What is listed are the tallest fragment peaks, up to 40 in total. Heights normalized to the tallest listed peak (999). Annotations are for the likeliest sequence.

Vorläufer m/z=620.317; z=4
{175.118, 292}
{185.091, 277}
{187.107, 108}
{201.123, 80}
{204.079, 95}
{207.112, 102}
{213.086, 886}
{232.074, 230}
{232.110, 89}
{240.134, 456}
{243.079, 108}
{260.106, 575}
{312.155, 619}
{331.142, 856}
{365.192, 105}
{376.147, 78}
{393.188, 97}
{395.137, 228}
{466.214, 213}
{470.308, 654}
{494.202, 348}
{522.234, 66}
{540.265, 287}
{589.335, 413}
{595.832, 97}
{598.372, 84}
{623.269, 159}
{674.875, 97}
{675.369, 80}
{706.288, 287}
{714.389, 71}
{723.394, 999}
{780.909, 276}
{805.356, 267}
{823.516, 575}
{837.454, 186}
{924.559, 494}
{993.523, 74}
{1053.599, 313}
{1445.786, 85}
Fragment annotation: 175.118 [y1], 470.308 [y4], 598.372 [y5], 823.516 [y7], 924.559 [y8], 1053.599 [y9], 595.832 [y10 2+], 674.875 [y12 2+], 1445.786 [y13], 723.394 [y13 2+], 780.909 [y14 2+], 837.454 [y15 2+], 260.106 [b2], 331.142 [b3], 494.202 [b4], 706.288 [b6], 805.356 [b7], 714.389 [y13-H2O 2+], 232.110 [a2], 466.214 [a4], 185.091 [int. PS], 204.079 [int. C[+57.0215]A-CO], 213.086 [int. PD], 232.074 [int. C[+57.0215]A], 312.155 [int. PDV], 376.147 [int. YPD], 393.188 [int. PSAH], 395.137 [int. C[+57.0215]AY], 522.234 [int. PSAHE], 540.265 [int. PDVID]
Hits:
1. VC[+57.0215]AYPDVIDPSAHETPKQPVVR	99%
PTMs: carbamidomethylation on C2; Elemental formula: C109H172N30O34S; Calculated monoisotopic mass: 2477.2373 Da; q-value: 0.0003; Protein match: WD repeat-containing protein 47 (WDR47, O94967); Species: Homo sapiens; Order taken from the database: V1-C2, P5-D6, S11-A12, P16-K17, P19-V21

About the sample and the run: Sample source (organism): Homo sapiens. Sample details: strain: WiT49; material: cell lysate immunoprecipitate; genotype: CTCF overexpression; treatment: anti-CTCF immunoprecipitation; lysate pretreatment: Benzonase. Digestion was done with trypsin. Fragmentation by HCD; spectra measured on Q Exactive HF.